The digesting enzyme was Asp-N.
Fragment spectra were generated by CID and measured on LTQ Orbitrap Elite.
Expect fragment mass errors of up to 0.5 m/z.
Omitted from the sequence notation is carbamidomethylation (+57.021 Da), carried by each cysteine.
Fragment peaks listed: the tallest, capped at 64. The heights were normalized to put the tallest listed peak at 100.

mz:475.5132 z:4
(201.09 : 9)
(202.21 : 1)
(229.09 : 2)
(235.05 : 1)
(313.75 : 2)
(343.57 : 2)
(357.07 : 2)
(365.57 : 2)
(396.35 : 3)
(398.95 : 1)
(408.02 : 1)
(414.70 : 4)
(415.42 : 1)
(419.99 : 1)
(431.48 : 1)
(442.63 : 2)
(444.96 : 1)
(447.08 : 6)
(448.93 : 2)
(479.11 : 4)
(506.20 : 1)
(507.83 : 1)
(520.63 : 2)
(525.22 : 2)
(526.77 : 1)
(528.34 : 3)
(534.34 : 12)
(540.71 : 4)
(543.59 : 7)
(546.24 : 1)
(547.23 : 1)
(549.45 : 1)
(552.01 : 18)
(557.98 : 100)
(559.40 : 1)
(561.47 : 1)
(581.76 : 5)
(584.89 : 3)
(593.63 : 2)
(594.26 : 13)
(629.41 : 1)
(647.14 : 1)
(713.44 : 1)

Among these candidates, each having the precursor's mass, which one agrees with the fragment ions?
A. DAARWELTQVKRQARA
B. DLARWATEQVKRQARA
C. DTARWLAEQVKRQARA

It's B: DLARWATEQVKRQARA.

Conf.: high
Fragment ions: y14^3 = 557.98, b14^3 or y14-H2O^3 = 552.01, y10^2 = 594.26, y13^3 or y9-H2O^2 = 534.34, a2 = 201.09, y9^2 = 543.59, y8^2 = 479.11, y10-H2O^2 = 584.89, y10^3 = 396.35